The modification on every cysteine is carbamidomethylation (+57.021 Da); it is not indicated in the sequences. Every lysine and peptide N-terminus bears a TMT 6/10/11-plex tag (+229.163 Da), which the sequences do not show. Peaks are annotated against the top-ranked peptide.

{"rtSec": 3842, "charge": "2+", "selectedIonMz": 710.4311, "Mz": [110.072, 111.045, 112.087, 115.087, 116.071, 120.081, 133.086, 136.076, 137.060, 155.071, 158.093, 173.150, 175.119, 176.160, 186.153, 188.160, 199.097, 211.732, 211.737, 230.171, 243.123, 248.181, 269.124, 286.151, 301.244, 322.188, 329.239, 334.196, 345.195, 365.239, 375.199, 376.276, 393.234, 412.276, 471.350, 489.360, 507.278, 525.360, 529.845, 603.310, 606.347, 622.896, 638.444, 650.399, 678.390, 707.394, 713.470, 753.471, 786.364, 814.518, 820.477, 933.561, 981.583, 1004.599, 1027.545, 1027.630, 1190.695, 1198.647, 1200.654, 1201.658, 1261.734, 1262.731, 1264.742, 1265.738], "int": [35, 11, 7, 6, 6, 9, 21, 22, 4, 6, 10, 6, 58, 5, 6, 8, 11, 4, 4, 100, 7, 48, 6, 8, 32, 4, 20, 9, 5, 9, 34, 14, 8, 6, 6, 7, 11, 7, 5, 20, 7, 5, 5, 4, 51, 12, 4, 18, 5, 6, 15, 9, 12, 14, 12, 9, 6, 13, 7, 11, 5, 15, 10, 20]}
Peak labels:
* 175.119 = y1+ +R
* 713.470 = y6+
* 814.518 = y7+ +T
* 1027.630 = y9+ +NV
* 393.234 = b1+ +Y
* 507.278 = b2+ +N
* 606.347 = b3+ +V
* 707.394 = b4+ +T
* 820.477 = b5+ +L
* 933.561 = b6+ +L
* 1004.599 = b7+ +A
* 158.093 = y1-NH3+
* 286.151 = y2-NH3+
* 365.239 = a1+
* 112.087 = Imm-R-NH3
* 136.076 = Imm-Y
* 230.171 = whole tag
Peptide call: YNVTLLAIQR
Match confidence: 0.99
Also possible: -
Mods: only the fixed ones; Formula: C62[13C]4H111N16[15N]O17; Matched intensity: 35%; Backbone bonds with an ion: 8 of 9; Observed mass: 1418.848 Da; Stretches of unproven order: I8-Q9

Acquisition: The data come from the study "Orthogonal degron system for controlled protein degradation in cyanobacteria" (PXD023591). The sample was obtained from Synechococcus elongatus PCC 7942 = FACHB-805. Conditions of this sample: strain: PCC 7942; method: TMT labelling, nanoLC-MS/MS Q Exactive HF-X, HCD DDA; mixed conditions: uninduced, 2 h induced, 4 h induced degron system (3 replicates each). Proteins were subjected to digestion with trypsin.